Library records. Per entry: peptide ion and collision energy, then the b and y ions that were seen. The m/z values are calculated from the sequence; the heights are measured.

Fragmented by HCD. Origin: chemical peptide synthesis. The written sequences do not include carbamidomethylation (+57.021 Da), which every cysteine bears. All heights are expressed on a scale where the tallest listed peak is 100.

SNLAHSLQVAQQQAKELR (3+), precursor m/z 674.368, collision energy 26
175.12 8 y1
202.08 38 b2
288.20 36 y2
315.17 39 b3
372.72 4 y6^2
386.20 15 b4
417.25 7 y3
426.22 11 b8^2
436.75 5 y7^2
475.76 11 b9^2
500.78 9 y8^2
511.27 5 b10^2
523.26 21 b5
536.30 17 y9^2
545.34 11 y4
575.30 6 b11^2
585.83 8 y10^2
610.29 7 b6
616.38 24 y5
639.33 5 b12^2
649.86 9 y11^2
703.36 6 b13^2
706.40 19 y12^2
723.38 6 b7
738.88 3 b14^2
744.44 21 y6
749.92 60 y13^2
802.93 3 b15^2
818.45 100 y14^2
851.44 19 b8
853.97 69 y15^2
867.45 40 b16^2
872.49 21 y7
910.51 17 y16^2
923.99 3 b17^2
950.51 14 b9
1000.55 12 y8
1021.54 18 b10
1071.59 11 y9
1149.60 8 b11
1170.66 3 y10
1277.66 2 b12
1298.72 3 y11

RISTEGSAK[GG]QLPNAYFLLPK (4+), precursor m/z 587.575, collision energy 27
147.11 5 y1
244.17 35 y2
270.19 3 b2
309.20 3 y5^2
322.67 2 b6^2
357.25 10 y3
366.19 2 b7^2
390.74 11 y6^2
458.27 11 b4
470.33 13 y4
522.78 8 b9^2
523.28 20 b14^3
531.80 43 y9^2
586.80 33 b10^2
587.31 100 b5
617.40 44 y5
643.35 53 b11^2
644.34 20 b6
731.37 13 b7
748.89 19 b13^2
773.44 8 y12^2
780.47 33 y6
784.41 29 b14^2
802.41 19 b8
808.96 5 y13^2
851.50 17 y7
865.94 7 b15^2
880.99 6 y15^2
939.48 5 b16^2
965.55 14 y8
1044.54 3 b9
1062.60 18 y9
1285.69 3 b11

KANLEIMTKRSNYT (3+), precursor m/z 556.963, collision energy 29
120.07 8 y1
200.14 3 b2
283.13 1 y2
435.23 2 y7^2
500.75 3 y8^2
556.31 10 b5
557.29 100 y9^2
621.81 1 y10^2
640.30 2 y5
669.39 7 b6
678.35 3 y11^2
693.88 5 b12^2
735.37 10 y12^2
768.40 3 y6
770.89 20 y13^2
775.41 4 b13^2
800.43 1 b7
869.45 8 y7
1000.49 4 y8
1113.57 2 y9

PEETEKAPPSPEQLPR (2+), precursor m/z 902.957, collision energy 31
175.12 4 y1
227.10 8 b2
272.17 3 y2
356.15 11 b3
385.26 1 y3
457.19 5 b4
510.78 4 y9^2
513.31 4 y4
586.24 10 b5
714.33 12 b6
739.41 5 y6
785.37 31 b7
789.91 2 y14^2
826.44 2 y7
882.42 2 b8
923.49 7 y8
1020.55 100 y9
1091.58 25 y10
1219.68 9 y11
1348.72 2 y12